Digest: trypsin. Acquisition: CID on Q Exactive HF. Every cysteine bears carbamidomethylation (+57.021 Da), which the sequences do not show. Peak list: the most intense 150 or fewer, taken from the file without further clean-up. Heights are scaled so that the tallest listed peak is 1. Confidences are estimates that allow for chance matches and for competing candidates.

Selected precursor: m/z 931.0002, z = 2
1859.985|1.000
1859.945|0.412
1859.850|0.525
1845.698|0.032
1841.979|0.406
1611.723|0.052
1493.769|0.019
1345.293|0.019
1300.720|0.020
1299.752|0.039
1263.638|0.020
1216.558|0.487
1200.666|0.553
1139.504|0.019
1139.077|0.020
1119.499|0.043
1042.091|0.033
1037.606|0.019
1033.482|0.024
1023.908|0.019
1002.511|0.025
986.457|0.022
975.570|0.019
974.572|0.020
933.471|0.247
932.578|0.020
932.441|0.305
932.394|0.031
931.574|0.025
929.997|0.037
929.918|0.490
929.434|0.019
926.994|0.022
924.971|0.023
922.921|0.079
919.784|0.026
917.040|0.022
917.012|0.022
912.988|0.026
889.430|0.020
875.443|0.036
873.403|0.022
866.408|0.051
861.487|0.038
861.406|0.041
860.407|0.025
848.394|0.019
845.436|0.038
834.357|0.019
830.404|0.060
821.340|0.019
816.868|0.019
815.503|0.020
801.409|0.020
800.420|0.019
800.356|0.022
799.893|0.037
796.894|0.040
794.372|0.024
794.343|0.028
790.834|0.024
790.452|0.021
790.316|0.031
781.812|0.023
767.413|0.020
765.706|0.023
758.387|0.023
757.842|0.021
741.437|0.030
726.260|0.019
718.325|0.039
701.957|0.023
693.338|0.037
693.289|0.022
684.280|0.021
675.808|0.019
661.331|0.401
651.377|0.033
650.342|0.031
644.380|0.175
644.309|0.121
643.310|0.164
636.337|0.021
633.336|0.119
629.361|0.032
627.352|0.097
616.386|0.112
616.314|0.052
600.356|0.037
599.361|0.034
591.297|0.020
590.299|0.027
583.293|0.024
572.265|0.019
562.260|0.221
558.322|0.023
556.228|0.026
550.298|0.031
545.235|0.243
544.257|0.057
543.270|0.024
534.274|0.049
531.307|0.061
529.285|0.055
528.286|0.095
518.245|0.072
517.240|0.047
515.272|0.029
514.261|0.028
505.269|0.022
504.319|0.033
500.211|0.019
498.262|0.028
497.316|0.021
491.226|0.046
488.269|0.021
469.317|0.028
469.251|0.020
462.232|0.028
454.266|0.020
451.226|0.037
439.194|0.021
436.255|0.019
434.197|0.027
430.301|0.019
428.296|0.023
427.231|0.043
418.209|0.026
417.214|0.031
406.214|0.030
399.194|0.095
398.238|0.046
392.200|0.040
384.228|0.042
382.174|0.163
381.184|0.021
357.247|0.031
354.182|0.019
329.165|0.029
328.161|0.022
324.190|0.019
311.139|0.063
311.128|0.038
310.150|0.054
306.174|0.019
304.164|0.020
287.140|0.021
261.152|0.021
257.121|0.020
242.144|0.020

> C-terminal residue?
It is lysine (K).

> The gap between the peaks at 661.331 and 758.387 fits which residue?
The step is 97.056; proline (P) has residue mass 97.053 and matches it.

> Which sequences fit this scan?
QAGAAYVPELTQQFPLK (prob. 99%)

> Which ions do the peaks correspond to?
257.121 b3, 310.150 b4-H2O, 311.139 b4-NH3, 328.161 b4, 357.247 y3, 381.184 b5-H2O, 382.174 b5-NH3, 399.194 b5, 504.319 y4, 544.257 b6-H2O, 545.235 b6-NH3, 562.260 b6, 633.336 a7, 643.310 b7-H2O, 644.309 b7-H2O 13C, 661.331 b7, 758.387 b8, 767.413 y13++, 861.487 y7, 974.572 y8, 975.570 y8 13C, 1200.666 y10, 1299.752 y11